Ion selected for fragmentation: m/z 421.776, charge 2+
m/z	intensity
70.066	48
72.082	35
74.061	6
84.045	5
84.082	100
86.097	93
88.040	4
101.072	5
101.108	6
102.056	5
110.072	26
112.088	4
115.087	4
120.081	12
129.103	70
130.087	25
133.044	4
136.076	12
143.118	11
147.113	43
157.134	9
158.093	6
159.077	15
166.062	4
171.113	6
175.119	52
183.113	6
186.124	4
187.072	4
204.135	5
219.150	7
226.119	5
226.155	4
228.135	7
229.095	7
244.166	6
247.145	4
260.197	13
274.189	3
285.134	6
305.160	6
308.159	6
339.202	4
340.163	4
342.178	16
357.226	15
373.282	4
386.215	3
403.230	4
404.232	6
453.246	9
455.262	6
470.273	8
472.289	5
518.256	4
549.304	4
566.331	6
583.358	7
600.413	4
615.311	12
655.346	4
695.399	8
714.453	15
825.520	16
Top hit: KNNLLLK (98%)
Mods: none
Matched intensity: 50%
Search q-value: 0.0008
Protein: Beta-phosphoglucomutase (SRIMR7_21565, A0ABY3Z439)
Location: 106-112
Observed mass: 841.537 Da
Peak assignments:
84.082 imm K-NH3
86.097 imm L/I
129.103 y(1)-H2O+
147.113 y(1)+
130.087 y(1)-NH3+
342.178 int NNL
714.453 y(6)+
260.197 y(2)+
453.246 b(4)-NH3+
470.273 b(4)+
583.358 b(5)+
566.331 b(5)-NH3+
455.262 int NNLL
101.108 a(1)+
226.119 b(2)-NH3+
373.282 y(3)+
600.413 y(5)+
340.163 b(3)-NH3+

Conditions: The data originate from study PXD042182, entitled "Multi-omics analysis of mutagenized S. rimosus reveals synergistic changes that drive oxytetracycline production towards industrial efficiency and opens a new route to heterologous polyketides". The sample is from Streptomyces rimosus subsp. rimosus. Experimental condition: material: cells. The digest was prepared with trypsin. These spectra were measured on Q Exactive HF. Fragment peaks have been charge-reduced to 1+ wherever their charge could be determined.